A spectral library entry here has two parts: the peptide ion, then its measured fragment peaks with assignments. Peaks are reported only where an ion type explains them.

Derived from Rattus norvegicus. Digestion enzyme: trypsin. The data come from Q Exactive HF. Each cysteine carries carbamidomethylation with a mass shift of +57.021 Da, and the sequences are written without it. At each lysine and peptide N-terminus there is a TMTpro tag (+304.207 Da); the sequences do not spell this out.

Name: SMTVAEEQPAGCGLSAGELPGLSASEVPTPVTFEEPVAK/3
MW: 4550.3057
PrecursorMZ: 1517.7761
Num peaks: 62
155.081 5 internal PG
169.133 5 internal VP-CO
181.097 2 internal PT-H2O
197.128 4 internal VP
199.107 3 internal PT
268.165 6 internal LPG
280.165 4 internal VPT-H2O
298.176 6 internal VPT
305.214 2 cleaved tag
355.197 5 internal PGLS
375.151 2 internal SASE
386.148 2 internal PAGC
392.246 5 b1
395.228 6 internal VPTP
426.234 6 internal PGLSA
443.170 2 internal PAGCG
451.319 22 y1
496.278 2 internal PTPVT
507.208 2 internal TFEE
513.266 4 internal PGLSAS
522.357 24 y2
523.287 6 b2
556.251 5 internal PAGCGL
574.287 4 internal PVTFE
621.425 3 y3
624.335 13 b3
695.409 3 a4
703.330 10 internal PVTFEE
705.394 3 b4-H2O
718.478 100 y4
723.406 23 b4
794.440 24 b5
829.510 8 y5-H2O
847.520 23 y5
895.490 3 a6
923.482 26 b6
958.552 3 y6-H2O
976.563 17 y6
1024.530 3 a7
1052.524 37 b7
1123.631 15 y7
1152.588 10 a8
1162.571 5 b8-H2O
1180.140 4 y20++
1180.581 90 b8
1224.679 24 y8
1277.636 3 b9
1330.657 2 b10-H2O
1348.672 16 b10
1402.792 4 y10-H2O
1405.694 5 b11
1420.801 37 y10
1521.847 4 y11
1565.724 6 b12
1600.890 7 y12-H2O
1618.900 67 y12
1622.744 3 b13
1717.968 10 y13
1735.830 7 b14
1822.859 3 b15
2079.963 2 b18
2341.253 2 y20-H2O
Certainty: 99%